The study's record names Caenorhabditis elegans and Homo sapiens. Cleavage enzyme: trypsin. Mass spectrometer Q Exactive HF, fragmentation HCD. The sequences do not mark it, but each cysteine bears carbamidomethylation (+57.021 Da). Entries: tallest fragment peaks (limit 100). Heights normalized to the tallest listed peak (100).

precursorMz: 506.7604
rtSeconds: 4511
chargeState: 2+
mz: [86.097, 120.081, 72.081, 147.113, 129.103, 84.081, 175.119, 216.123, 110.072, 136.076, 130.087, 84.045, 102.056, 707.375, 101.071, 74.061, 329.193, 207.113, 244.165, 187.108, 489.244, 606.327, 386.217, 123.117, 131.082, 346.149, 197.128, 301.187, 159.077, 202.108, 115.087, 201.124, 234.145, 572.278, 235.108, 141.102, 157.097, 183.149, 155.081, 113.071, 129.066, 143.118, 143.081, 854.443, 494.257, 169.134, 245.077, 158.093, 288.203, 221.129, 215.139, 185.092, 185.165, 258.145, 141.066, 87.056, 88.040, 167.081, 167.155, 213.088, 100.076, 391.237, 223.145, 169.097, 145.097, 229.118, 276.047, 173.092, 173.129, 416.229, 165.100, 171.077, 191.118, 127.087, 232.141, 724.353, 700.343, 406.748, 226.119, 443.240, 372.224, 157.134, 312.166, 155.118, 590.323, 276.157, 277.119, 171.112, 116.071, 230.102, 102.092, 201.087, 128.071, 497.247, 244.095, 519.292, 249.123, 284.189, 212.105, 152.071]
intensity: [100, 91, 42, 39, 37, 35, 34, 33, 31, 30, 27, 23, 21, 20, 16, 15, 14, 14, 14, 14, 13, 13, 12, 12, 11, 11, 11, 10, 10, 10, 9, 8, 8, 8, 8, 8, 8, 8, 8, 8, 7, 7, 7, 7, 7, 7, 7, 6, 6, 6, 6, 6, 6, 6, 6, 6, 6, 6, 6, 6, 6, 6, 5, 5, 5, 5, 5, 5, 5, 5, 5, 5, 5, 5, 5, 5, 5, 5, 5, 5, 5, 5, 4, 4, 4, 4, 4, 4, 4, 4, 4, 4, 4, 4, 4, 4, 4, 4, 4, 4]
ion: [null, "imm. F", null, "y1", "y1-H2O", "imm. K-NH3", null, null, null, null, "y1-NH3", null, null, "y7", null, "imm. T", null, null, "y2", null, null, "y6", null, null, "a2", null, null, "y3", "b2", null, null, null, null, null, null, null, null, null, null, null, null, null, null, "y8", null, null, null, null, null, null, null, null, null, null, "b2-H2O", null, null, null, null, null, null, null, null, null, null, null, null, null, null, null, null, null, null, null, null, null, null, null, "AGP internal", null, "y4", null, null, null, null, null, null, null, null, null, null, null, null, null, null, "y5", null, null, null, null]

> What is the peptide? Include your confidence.
ASFTSFAGPK
Conf.: very strong, 99%

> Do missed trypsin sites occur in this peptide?
Zero.